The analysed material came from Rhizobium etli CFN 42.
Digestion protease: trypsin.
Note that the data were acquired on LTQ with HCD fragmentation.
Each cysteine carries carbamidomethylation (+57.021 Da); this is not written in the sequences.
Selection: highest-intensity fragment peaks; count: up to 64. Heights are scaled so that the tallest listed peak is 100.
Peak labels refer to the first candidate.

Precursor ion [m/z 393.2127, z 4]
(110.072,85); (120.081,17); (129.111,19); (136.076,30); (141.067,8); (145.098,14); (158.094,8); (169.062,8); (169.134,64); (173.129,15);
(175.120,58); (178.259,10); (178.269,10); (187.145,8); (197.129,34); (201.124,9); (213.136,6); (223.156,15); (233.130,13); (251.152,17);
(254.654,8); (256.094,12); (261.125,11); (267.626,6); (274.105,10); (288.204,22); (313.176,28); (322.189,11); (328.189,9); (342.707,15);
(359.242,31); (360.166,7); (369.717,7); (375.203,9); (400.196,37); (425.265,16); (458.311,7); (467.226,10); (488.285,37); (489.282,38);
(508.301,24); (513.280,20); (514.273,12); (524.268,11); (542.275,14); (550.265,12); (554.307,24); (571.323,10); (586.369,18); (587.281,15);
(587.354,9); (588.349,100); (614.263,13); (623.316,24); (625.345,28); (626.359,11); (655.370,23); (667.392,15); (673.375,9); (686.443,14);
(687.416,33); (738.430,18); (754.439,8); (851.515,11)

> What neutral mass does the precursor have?
That works out to 1568.822 Da: (m/z − 1.00728) × 4.

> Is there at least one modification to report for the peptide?
Nope.

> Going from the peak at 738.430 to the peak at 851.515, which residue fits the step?
Subtraction gives 113.085, which matches the residue mass of leucine or isoleucine (L/I) (113.084).

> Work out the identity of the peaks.
mz,ion
175.120,y1 +R
288.204,y2 +L
359.242,y3 +A
488.285,y4 +E
625.345,y5 +H
313.176,y5++
738.430,y6 +L
369.717,y6++
851.515,y7 +L
360.166,b7++
169.062,b2-NH3
158.094,a2
110.072,imm H

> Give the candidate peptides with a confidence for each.
* ANHSATHLLHEALR [0.99]
Probable co-eluting peptide: RNEILEHIR, 3+, precursor 393.89. Ions: b3 400.196, y3 425.265, b4 513.280, y4 554.307, y5 667.392